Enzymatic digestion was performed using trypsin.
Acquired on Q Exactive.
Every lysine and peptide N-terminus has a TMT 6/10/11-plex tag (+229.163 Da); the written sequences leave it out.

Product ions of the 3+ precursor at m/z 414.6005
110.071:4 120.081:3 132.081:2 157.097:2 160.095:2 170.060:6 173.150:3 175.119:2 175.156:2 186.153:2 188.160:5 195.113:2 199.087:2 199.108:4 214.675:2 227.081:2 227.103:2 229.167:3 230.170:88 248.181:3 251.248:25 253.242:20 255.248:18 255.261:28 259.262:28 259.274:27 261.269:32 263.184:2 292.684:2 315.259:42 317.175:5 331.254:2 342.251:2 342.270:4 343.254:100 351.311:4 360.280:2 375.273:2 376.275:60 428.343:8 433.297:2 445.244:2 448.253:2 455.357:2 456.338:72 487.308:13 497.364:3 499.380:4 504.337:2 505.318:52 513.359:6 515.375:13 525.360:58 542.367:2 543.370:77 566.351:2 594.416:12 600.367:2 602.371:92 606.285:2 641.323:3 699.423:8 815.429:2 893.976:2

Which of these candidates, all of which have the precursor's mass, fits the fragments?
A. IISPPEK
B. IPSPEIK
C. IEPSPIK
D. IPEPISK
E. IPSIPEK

The answer is A. b and y ions matched to peaks: 7 for A, 2 for B, 2 for C, 2 for D and 4 for E.

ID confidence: 0.99
Annotation: 343.254: b1 | 602.371: y3 | 230.170: tag ion | 543.370: b3 | 456.338: b2 | 376.275: y1 | 525.360: b3-H2O | 505.318: y2 | 315.259: a1 | 515.375: a3 | 487.308: y2-H2O | 699.423: y4 | 428.343: a2 | 199.108: int PE-CO | 227.103: int PE | 195.113: int PP | 292.684: y3-H2O++